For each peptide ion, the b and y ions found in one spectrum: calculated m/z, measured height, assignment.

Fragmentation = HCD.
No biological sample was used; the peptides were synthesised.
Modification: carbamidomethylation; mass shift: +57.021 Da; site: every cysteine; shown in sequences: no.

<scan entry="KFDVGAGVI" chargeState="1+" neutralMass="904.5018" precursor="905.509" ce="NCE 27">
<data>
<p mz="391.198" intensity="17.19" ion="b3"/>
<p mz="490.266" intensity="30.83" ion="b4"/>
<p mz="515.319" intensity="6.71" ion="y6"/>
<p mz="547.287" intensity="8.73" ion="b5"/>
<p mz="618.325" intensity="48.14" ion="b6"/>
<p mz="675.346" intensity="18.32" ion="b7"/>
<p mz="774.414" intensity="100.00" ion="b8"/>
</data>
</scan>

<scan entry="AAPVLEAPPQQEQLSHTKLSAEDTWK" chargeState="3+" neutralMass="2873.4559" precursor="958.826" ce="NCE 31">
<data>
<p mz="147.113" intensity="11.58" ion="y1"/>
<p mz="240.134" intensity="20.43" ion="b3"/>
<p mz="333.192" intensity="11.49" ion="y2"/>
<p mz="339.203" intensity="17.41" ion="b4"/>
<p mz="434.240" intensity="22.69" ion="y3"/>
<p mz="549.267" intensity="13.76" ion="y4"/>
<p mz="581.329" intensity="19.89" ion="b6"/>
<p mz="652.366" intensity="13.72" ion="b7"/>
<p mz="749.346" intensity="8.57" ion="y6"/>
<p mz="836.378" intensity="16.82" ion="y7"/>
<p mz="949.463" intensity="13.39" ion="y8"/>
<p mz="950.974" intensity="10.74" ion="y16^2"/>
<p mz="1063.529" intensity="10.62" ion="y18^2"/>
<p mz="1112.056" intensity="100.00" ion="y19^2"/>
<p mz="1147.574" intensity="18.43" ion="y20^2"/>
<p mz="1178.605" intensity="12.92" ion="y10"/>
<p mz="1268.638" intensity="11.39" ion="y22^2"/>
<p mz="1402.696" intensity="8.12" ion="y12"/>
</data>
</scan>

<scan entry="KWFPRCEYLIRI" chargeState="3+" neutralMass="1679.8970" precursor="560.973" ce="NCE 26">
<data>
<p mz="132.102" intensity="5.69" ion="y1"/>
<p mz="315.182" intensity="3.20" ion="b2"/>
<p mz="358.206" intensity="0.88" ion="b5^2"/>
<p mz="401.287" intensity="1.18" ion="y3"/>
<p mz="462.250" intensity="1.98" ion="b3"/>
<p mz="502.742" intensity="1.05" ion="b7^2"/>
<p mz="514.371" intensity="1.18" ion="y4"/>
<p mz="561.808" intensity="1.67" ion="y8^2"/>
<p mz="584.274" intensity="0.94" ion="b8^2"/>
<p mz="610.334" intensity="21.09" ion="y9^2"/>
<p mz="640.816" intensity="1.59" ion="b9^2"/>
<p mz="677.434" intensity="1.82" ion="y5"/>
<p mz="683.869" intensity="60.25" ion="y10^2"/>
<p mz="697.358" intensity="1.25" ion="b10^2"/>
<p mz="775.408" intensity="0.84" ion="b11^2"/>
<p mz="776.908" intensity="100.00" ion="y11^2"/>
</data>
</scan>

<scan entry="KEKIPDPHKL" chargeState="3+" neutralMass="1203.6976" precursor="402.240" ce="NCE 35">
<data>
<p mz="132.102" intensity="56.21" ion="y1"/>
<p mz="247.658" intensity="98.16" ion="y4^2"/>
<p mz="258.145" intensity="28.75" ion="b2"/>
<p mz="260.197" intensity="52.48" ion="y2"/>
<p mz="353.698" intensity="13.85" ion="y6^2"/>
<p mz="356.205" intensity="9.68" ion="b6^2"/>
<p mz="386.240" intensity="25.97" ion="b3"/>
<p mz="397.256" intensity="54.58" ion="y3"/>
<p mz="494.309" intensity="100.00" ion="y4"/>
<p mz="499.324" intensity="17.76" ion="b4"/>
<p mz="538.809" intensity="22.75" ion="y9^2"/>
<p mz="706.388" intensity="21.69" ion="y6"/>
<p mz="711.404" intensity="14.00" ion="b6"/>
</data>
</scan>